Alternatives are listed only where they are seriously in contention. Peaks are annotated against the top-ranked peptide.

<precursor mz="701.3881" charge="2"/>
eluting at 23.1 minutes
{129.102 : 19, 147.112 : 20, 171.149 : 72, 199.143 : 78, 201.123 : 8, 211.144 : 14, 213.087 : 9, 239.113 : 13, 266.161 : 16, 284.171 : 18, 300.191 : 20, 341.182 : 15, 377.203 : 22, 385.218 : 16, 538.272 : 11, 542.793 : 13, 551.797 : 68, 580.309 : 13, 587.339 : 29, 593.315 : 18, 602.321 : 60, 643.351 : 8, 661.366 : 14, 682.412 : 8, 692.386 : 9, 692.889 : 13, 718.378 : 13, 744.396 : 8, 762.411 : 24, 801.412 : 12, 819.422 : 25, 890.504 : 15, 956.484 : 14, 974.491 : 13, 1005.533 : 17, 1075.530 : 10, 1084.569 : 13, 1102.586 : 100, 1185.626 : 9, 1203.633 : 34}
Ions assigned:
y1 +K	147.11
y2 +H	284.17
y3 +T	385.22
y5 +YI	661.37
y6 +T	762.41
y7 +K	890.50
y8 +D	1005.53
y9 +P	1102.59
y9²⁺	551.80
y10 +T	1203.63
y10²⁺	602.32
b2 +VV	199.14
b3 +T	300.19
y1-H2O	129.10
y2-H2O	266.16
y5-H2O	643.35
y6-H2O	744.40
y9-H2O	1084.57
y9-H2O²⁺	542.79
y10-H2O	1185.63
y10-H2O²⁺	593.32
a2	171.15
p-H2O²⁺	692.39
internal-VT	201.12
internal-PD	213.09
internal-TH	239.11
internal-PDK	341.18
internal-PDKTYI	718.38
p-H2O²⁺ 13C	692.89
Candidate: VVTPDKTYITHK, 99%
Formula: C64H104N16O19
Calculated monoisotopic mass: 1400.7664 Da
Error: -3.4 ppm
Bonds covered: 9 of 11
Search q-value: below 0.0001
Neutral mass: 1400.762 Da
Residues whose order the peaks leave open: Y8-I9

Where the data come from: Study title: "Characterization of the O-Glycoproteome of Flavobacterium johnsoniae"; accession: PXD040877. The sample was obtained from Flavobacterium johnsoniae UW101. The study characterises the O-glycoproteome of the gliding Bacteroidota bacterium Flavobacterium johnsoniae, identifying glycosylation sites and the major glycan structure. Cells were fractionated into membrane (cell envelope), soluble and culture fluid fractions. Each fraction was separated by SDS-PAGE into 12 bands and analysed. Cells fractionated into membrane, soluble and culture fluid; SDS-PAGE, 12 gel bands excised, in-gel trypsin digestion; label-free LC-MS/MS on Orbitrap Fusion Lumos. The sample: strain: UW101; extract: SDS-PAGE gel bands, trypsin digest. Digestion was done with trypsin. For these measurements the instrument was Orbitrap Fusion Lumos.